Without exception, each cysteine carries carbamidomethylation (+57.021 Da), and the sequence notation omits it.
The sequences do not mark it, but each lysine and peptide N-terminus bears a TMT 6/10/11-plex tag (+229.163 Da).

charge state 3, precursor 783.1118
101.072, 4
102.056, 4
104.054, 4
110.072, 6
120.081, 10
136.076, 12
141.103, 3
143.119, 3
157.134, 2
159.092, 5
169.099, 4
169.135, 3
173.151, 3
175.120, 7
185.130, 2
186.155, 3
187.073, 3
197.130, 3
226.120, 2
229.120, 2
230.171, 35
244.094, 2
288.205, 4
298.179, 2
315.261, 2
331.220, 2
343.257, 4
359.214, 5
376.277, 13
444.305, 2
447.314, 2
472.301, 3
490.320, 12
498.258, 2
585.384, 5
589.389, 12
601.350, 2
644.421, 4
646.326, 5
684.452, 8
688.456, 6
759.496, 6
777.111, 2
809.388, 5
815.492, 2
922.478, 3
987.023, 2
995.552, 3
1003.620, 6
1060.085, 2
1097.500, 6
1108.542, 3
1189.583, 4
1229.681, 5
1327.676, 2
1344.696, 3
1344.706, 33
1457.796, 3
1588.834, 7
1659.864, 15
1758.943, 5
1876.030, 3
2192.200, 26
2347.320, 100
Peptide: ELLVMREEDIMAVVNK
Confidence: secure, 99%
Modified residues: only the fixed ones
Formula: C97[13C]8H181N23[15N]2O30S2
Calculated monoisotopic mass: 2346.3057 Da
Precursor error: +3.4 ppm
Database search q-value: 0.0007
Protein: Co-chaperonin GroES (groES, Q0KDR8)
Organism: Cupriavidus necator
Peptide ends: one end was not made by the enzyme
Order not fixed by the main ion series: R6-E8
Assignments: 376.277 = y1, 490.320 = y2, 589.389 = y3, 688.456 = y4, 759.496 = y5, 1003.620 = y7, 1876.030 = y14, 359.214 = b1, 472.301 = b2, 585.384 = b3, 684.452 = b4, 815.492 = b5, 1229.681 = b8, 1344.706 = b9, 1457.796 = b10, 1588.834 = b11, 1659.864 = b12, 1758.943 = b13, 1327.676 = b9-NH3, 331.220 = a1, 444.305 = a2, 777.111 = parent-H2O+++, 2347.320 = parent, 102.056 = immonium E, 104.054 = immonium M, 230.171 = cleaved tag

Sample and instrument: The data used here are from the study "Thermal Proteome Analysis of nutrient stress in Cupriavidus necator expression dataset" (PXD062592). organism=Cupriavidus necator H16. Proteins were subjected to digestion with trypsin. Instrument for these spectra: Q Exactive. The software merged each recognised isotope cluster into one peak at charge 1.